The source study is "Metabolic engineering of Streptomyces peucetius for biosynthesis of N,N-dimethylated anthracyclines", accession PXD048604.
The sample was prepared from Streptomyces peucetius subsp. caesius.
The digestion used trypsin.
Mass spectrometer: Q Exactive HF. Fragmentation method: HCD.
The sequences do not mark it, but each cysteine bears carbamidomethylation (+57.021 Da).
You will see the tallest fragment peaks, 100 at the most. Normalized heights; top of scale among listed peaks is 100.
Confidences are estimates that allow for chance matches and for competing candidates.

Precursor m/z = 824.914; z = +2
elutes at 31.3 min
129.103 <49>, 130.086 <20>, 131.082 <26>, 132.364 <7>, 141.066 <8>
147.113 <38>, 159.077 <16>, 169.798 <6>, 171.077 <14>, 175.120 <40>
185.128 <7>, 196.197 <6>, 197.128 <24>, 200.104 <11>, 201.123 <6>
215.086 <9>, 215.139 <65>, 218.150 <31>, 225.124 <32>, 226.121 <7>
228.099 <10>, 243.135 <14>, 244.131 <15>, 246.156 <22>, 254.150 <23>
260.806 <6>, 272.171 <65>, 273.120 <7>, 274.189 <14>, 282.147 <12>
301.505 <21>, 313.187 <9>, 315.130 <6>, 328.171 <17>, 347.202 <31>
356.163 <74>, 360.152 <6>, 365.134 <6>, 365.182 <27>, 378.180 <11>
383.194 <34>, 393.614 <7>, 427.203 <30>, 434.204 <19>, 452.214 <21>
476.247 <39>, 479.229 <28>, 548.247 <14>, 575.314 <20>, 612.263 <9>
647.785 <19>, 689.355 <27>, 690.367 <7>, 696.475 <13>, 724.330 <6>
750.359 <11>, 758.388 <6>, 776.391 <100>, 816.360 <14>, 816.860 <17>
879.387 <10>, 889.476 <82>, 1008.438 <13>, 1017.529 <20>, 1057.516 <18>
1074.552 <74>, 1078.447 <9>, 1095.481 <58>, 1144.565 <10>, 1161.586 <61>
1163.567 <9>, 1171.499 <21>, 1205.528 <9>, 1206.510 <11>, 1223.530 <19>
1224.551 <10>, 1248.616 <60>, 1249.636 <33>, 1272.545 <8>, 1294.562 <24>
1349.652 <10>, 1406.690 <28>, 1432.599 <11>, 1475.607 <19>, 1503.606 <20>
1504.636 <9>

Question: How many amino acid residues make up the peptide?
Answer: 16 amino acid residues.

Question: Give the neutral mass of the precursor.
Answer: 1647.813 Da, where the mass equals 2 times (m/z − 1.00728).

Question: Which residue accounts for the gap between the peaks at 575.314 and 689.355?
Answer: A difference of 114.041 is observed; it matches asparagine (N), residue mass 114.043.

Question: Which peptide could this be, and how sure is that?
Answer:
* ELGTSSGQLSNVETAR 99%

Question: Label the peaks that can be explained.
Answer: y7 (776.391); y8 (889.476); y10 (1074.552); a2 (215.139); y11 (1161.586); y12 (1248.616); y1 (175.120); y4 (476.247); b4-H2O (383.194); b2-H2O (225.124); y3 (347.202); y14 (1406.690); y6 (689.355); int(GT-CO) (131.082); y2 (246.156); y5 (575.314); y9 (1017.529); y10-NH3 (1057.516); int(GT) (159.077); b2 (243.135); b3-H2O (282.147); y13 (1349.652); y11-NH3 (1144.565); int(GT-H2O) (141.066); int(SGQ) (273.120); y7-H2O (758.388); int(SSGQ) (360.152); int(LS) (201.123)

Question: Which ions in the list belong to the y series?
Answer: y1, y2, y3, y4, y5, y6, y7, y8, y9, y10, y11, y12, y13 and y14.

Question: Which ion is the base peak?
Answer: For m/z 776.391, the assignment is y7: the last 7 residues (SNVETAR), charge 1+.

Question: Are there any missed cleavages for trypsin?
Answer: The peptide contains none.